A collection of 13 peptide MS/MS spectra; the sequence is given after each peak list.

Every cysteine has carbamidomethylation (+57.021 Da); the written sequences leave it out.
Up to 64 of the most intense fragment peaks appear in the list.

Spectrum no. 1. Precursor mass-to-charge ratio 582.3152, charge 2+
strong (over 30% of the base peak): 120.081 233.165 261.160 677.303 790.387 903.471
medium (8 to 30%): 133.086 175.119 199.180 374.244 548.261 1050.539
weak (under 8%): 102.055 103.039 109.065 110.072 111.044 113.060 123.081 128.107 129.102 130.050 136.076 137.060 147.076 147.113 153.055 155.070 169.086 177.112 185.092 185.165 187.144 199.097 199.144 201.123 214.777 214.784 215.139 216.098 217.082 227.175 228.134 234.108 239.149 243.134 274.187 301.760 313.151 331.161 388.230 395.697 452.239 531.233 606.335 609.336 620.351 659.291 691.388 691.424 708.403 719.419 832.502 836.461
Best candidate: IFLLECNVR
Certainty: very high
Modifications: only the fixed ones; Residues the ladder does not order: none
Peaks accounted for: 175.12: y1, 274.19: y2, 388.23: y3, 548.26: y4, 677.30: y5, 790.39: y6, 395.70: y6++, 903.47: y7, 452.24: y7++, 1050.54: y8, 261.16: b2, 374.24: b3, 531.23: y4-NH3, 659.29: y5-H2O, 233.17: a2, 199.18: internal LL-CO, 215.14: internal LE-CO, 227.18: internal LL, 243.13: internal LE, 102.06: immonium E, 120.08: immonium F

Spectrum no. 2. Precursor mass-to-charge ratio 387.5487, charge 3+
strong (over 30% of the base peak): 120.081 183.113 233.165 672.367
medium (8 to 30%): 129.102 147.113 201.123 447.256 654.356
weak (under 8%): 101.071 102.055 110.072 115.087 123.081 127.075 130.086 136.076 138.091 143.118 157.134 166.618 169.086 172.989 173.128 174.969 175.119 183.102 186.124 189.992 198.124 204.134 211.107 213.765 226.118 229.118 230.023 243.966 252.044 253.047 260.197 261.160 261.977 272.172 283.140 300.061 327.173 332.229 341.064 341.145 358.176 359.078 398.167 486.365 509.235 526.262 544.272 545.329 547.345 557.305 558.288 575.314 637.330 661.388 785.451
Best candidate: EVFIPQDGKK
Certainty: very high
Modifications: none; Residues the ladder does not order: E1-V2, G8-K9
Peaks accounted for: 147.11: y1, 332.23: y3, 166.62: y3++, 447.26: y4, 575.31: y5, 672.37: y6, 785.45: y7, 229.12: b2, 129.10: y1-H2O, 130.09: y1-NH3, 557.31: y5-H2O, 558.29: y5-NH3, 654.36: y6-H2O, 211.11: b2-H2O, 358.18: b3-H2O, 102.06: a1, 201.12: a2, 186.12: internal GK, 198.12: internal PQ-CO, 226.12: internal PQ, 233.17: internal FI-CO, 261.16: internal FI, 341.15: internal PQD, 398.17: internal PQDG, 526.26: internal PQDGK, 101.07: immonium Q, 120.08: immonium F

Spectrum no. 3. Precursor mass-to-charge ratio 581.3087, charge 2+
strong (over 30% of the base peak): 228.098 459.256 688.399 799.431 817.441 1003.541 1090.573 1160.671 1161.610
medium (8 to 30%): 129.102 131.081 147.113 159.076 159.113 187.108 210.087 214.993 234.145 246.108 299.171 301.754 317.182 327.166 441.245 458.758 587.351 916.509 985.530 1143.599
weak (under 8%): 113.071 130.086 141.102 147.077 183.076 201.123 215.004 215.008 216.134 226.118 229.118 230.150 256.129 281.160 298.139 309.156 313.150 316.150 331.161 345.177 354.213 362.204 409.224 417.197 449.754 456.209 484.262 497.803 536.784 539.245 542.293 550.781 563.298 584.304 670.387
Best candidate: ASSVETKPGASK
Certainty: very high
Modifications: none; Residues the ladder does not order: G9-A10
Peaks accounted for: 147.11: y1, 234.15: y2, 362.20: y4, 459.26: y5, 587.35: y6, 688.40: y7, 817.44: y8, 409.22: y8++, 916.51: y9, 458.76: y9++, 1003.54: y10, 1090.57: y11, 159.08: b2, 246.11: b3, 345.18: b4, 129.10: y1-H2O, 130.09: y1-NH3, 216.13: y2-H2O, 441.25: y5-H2O, 670.39: y7-H2O, 799.43: y8-H2O, 449.75: y9-H2O++, 985.53: y10-H2O, 536.78: y11-H2O++, 228.10: b3-H2O, 327.17: b4-H2O, 456.21: b5-H2O, 131.08: a2, 317.18: a4, 1161.61: parent, 159.11: internal SV-CO, 187.11: internal SV, 201.12: internal VE-CO, 226.12: internal PGA, 229.12: internal VE, 230.15: internal TK, 298.14: internal SVE-H2O, 313.15: internal PGAS, 316.15: internal SVE, 354.21: internal KPGA, 417.20: internal SVET

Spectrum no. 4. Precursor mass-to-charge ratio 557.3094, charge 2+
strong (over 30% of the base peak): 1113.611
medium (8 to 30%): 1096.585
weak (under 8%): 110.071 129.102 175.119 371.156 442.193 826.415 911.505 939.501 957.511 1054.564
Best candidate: RAQAEQAALR
Certainty: high
Modifications: none; Residues the ladder does not order: A2-A8
Peaks accounted for: 175.12: y1, 957.51: y9, 826.42: b8, 939.50: b9, 911.51: a9, 1113.61: parent

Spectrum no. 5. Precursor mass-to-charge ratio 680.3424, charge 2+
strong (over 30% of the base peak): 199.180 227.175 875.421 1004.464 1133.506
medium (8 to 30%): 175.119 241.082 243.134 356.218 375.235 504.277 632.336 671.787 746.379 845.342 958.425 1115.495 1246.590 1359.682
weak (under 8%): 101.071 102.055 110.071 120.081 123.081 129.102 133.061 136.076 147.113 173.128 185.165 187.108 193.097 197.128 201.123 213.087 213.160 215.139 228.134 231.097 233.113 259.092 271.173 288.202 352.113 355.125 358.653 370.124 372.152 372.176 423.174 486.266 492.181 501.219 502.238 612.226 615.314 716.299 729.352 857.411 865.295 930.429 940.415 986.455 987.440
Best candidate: LLEEENQESLR
Certainty: very high
Modifications: none; Residues the ladder does not order: none
Peaks accounted for: 175.12: y1, 288.20: y2, 375.24: y3, 504.28: y4, 632.34: y5, 746.38: y6, 875.42: y7, 1004.46: y8, 1133.51: y9, 1246.59: y10, 227.18: b2, 356.22: b3, 486.27: y4-H2O, 615.31: y5-NH3, 729.35: y6-NH3, 857.41: y7-H2O, 986.46: y8-H2O, 987.44: y8-NH3, 1115.50: y9-H2O, 199.18: a2, 1359.68: parent, 173.13: internal SL-CO, 201.12: internal SL, 215.14: internal LE-CO, 231.10: internal EE-CO, 241.08: internal EE-H2O, 243.13: internal LE, 259.09: internal EE, 372.15: internal ENQ, 372.18: internal LEE, 501.22: internal LEEE, 101.07: immonium Q, 102.06: immonium E

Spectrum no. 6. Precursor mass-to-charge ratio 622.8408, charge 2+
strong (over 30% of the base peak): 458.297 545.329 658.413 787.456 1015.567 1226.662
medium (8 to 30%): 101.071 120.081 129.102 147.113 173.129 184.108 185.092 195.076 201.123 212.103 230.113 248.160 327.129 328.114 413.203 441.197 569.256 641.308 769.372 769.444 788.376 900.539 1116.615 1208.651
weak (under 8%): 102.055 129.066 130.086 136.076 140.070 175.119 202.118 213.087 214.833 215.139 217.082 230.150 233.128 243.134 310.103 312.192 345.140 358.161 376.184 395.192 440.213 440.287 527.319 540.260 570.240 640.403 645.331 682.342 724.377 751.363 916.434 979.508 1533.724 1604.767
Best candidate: QTDLELSPLTK
Certainty: very high
Modifications: none; Residues the ladder does not order: P8-L9
Peaks accounted for: 147.11: y1, 248.16: y2, 458.30: y4, 545.33: y5, 658.41: y6, 787.46: y7, 900.54: y8, 1015.57: y9, 1116.62: y10, 230.11: b2, 345.14: b3, 129.10: y1-H2O, 130.09: y1-NH3, 230.15: y2-H2O, 440.29: y4-H2O, 527.32: y5-H2O, 640.40: y6-H2O, 769.44: y7-H2O, 212.10: b2-H2O, 213.09: b2-NH3, 327.13: b3-H2O, 328.11: b3-NH3, 440.21: b4-H2O, 441.20: b4-NH3, 569.26: b5-H2O, 570.24: b5-NH3, 682.34: b6-H2O, 769.37: b7-H2O, 979.51: b9-H2O, 101.07: a1, 202.12: a2, 173.13: internal LS-CO, 185.09: internal SP, 201.12: internal LS, 215.14: internal LT, 217.08: internal TD, 243.13: internal LE, 312.19: internal PLT, 358.16: internal DLE, 102.06: immonium E

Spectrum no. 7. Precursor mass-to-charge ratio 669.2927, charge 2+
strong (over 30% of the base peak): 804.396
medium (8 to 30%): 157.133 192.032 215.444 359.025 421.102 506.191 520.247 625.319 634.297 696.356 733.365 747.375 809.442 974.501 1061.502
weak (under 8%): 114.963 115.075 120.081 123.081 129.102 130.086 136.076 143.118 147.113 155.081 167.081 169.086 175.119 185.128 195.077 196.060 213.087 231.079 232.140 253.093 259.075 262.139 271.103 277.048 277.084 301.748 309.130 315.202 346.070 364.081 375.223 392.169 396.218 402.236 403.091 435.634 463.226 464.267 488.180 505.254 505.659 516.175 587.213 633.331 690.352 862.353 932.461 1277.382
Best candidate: EM(+15.99)EQAVELCGR
Certainty: very high
Modifications: oxidation on M2; Residues the ladder does not order: E1-M2
Peaks accounted for: 175.12: y1, 232.14: y2, 392.17: y3, 505.25: y4, 634.30: y5, 733.37: y6, 804.40: y7, 932.46: y8, 1061.50: y9, 277.08: b2, 213.09: b2-CH4SO, 259.08: b2-H2O, 516.18: b4-H2O, 587.21: b5-H2O

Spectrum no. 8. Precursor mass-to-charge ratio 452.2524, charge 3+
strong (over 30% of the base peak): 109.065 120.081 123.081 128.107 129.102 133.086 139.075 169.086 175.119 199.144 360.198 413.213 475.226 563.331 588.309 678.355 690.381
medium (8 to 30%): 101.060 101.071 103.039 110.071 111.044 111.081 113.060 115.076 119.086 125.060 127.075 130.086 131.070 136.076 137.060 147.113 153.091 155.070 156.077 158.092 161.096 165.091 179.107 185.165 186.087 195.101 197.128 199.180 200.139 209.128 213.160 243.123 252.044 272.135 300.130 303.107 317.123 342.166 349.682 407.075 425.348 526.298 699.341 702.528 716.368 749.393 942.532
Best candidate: STGSVRQLLHEK
Certainty: high
Modifications: none; Residues the ladder does not order: S1-R6, H10-E11
Peaks accounted for: 147.11: y1, 413.21: y3, 526.30: y4, 588.31: b6, 716.37: b7, 942.53: b9, 129.10: y1-H2O, 130.09: y1-NH3, 699.34: b7-NH3, 349.68: b7-H2O++, 101.07: immonium Q, 110.07: immonium H

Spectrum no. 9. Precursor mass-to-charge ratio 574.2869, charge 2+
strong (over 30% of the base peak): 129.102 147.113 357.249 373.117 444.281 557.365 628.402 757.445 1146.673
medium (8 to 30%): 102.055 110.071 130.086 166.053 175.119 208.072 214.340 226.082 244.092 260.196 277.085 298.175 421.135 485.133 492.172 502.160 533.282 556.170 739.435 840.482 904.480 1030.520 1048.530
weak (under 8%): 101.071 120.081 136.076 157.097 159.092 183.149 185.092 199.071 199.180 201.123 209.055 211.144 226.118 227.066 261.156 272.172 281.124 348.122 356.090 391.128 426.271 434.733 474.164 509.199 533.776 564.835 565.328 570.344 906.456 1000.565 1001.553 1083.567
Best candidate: ENM(+15.99)EAISPLK
Certainty: very high
Modifications: oxidation on M3; Residues the ladder does not order: E1-N2
Peaks accounted for: 147.11: y1, 260.20: y2, 357.25: y3, 444.28: y4, 557.37: y5, 628.40: y6, 757.45: y7, 904.48: y8, 244.09: b2, 391.13: b3, 129.10: y1-H2O, 130.09: y1-NH3, 426.27: y4-H2O, 739.44: y7-H2O, 840.48: y8-CH4SO, 226.08: b2-H2O, 227.07: b2-NH3, 373.12: b3-H2O, 502.16: b4-H2O, 102.06: a1, 157.10: internal SP-CO, 183.15: internal PL-CO, 185.09: internal SP, 201.12: internal IS, 211.14: internal PL, 277.09: internal M(+15.99)E, 298.18: internal ISP, 348.12: internal M(+15.99)EA

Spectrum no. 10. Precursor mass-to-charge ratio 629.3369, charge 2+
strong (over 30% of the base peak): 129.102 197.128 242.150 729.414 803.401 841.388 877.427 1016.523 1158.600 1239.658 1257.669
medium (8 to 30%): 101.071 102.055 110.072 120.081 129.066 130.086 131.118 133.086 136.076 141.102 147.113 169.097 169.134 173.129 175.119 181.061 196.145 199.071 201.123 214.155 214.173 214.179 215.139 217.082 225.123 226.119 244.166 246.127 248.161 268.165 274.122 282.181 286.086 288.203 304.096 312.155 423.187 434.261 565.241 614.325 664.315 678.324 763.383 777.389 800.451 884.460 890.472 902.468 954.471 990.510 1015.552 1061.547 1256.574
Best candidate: QLSEAPVDLASK
Certainty: high
Modifications: none; Residues the ladder does not order: Q1-L2, S3-E4, P6-S11
Peaks accounted for: 147.11: y1, 729.41: y7, 800.45: y8, 1016.52: y10, 242.15: b2, 129.10: y1-H2O, 130.09: y1-NH3, 225.12: b2-NH3, 312.16: b3-NH3, 101.07: a1, 214.16: a2, 1257.67: parent, 102.06: immonium E

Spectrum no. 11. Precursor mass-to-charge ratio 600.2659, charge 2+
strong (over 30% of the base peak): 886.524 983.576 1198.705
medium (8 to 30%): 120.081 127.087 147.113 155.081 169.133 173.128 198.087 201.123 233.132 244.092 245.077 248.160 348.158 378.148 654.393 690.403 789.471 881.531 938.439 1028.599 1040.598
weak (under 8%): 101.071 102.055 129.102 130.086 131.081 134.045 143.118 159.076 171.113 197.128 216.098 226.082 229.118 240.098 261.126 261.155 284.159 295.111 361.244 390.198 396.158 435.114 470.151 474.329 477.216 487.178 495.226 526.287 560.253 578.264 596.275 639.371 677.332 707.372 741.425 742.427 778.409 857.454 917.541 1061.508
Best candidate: SIM(+15.99)FTVQNED
Certainty: high
Modifications: oxidation on M3; Residues the ladder does not order: S1-I2, V6-E9
Peaks accounted for: 134.05: y1, 201.12: b2, 348.16: b3, 495.23: b4, 596.28: b5, 245.08: y2-H2O, 487.18: y4-H2O, 284.16: b3-CH4SO, 477.22: b4-H2O, 578.26: b5-H2O, 677.33: b6-H2O, 173.13: a2, 101.07: immonium Q, 102.06: immonium E, 120.08: immonium F

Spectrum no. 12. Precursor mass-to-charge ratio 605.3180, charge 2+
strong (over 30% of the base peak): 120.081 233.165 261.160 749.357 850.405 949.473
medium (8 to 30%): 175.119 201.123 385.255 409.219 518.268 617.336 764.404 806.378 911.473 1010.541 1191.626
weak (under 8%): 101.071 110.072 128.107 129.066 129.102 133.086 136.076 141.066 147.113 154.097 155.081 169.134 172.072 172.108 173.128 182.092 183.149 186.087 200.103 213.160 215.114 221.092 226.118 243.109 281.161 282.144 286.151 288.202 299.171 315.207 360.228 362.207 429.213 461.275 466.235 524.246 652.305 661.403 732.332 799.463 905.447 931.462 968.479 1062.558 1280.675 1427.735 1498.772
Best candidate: FLVTPQDYAR
Certainty: very high
Modifications: none; Residues the ladder does not order: Y8-A9
Peaks accounted for: 175.12: y1, 409.22: y3, 524.25: y4, 652.31: y5, 749.36: y6, 850.41: y7, 949.47: y8, 1062.56: y9, 261.16: b2, 360.23: b3, 461.28: b4, 732.33: y6-NH3, 931.46: y8-H2O, 466.24: y8-H2O++, 233.17: a2, 173.13: internal VT-CO, 201.12: internal VT, 213.16: internal LV, 226.12: internal PQ, 101.07: immonium Q, 120.08: immonium F, 136.08: immonium Y

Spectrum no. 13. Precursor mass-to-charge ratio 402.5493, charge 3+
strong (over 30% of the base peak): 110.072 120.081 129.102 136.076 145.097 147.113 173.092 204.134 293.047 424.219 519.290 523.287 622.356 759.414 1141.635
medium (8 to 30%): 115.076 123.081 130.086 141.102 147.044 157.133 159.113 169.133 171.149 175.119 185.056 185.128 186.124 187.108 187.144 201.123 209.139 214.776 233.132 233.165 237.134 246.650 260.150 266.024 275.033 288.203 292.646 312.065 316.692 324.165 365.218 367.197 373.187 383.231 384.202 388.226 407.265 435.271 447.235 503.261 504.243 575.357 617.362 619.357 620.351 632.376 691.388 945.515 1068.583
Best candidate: M(+15.99)LSVHVVGYGK
Certainty: very high
Modifications: oxidation on M1; Residues the ladder does not order: M1-L2, S3-V4
Peaks accounted for: 147.11: y1, 204.13: y2, 367.20: y3, 424.22: y4, 523.29: y5, 622.36: y6, 759.41: y7, 945.52: y9, 292.65: b5++, 129.10: y1-H2O, 130.09: y1-NH3, 186.12: y2-H2O, 187.11: y2-NH3, 383.23: b4-CH4SO, 619.36: b6-CH4SO, 233.13: a2, 324.17: internal SVH, 435.27: internal VHVV, 110.07: immonium H, 136.08: immonium Y

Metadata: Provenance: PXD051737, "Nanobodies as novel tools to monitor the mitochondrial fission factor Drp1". Sample organism: Homo sapiens. Enzyme: trypsin. Analysis was carried out on Q Exactive HF. Note that fragments of known charge are reported as if singly charged.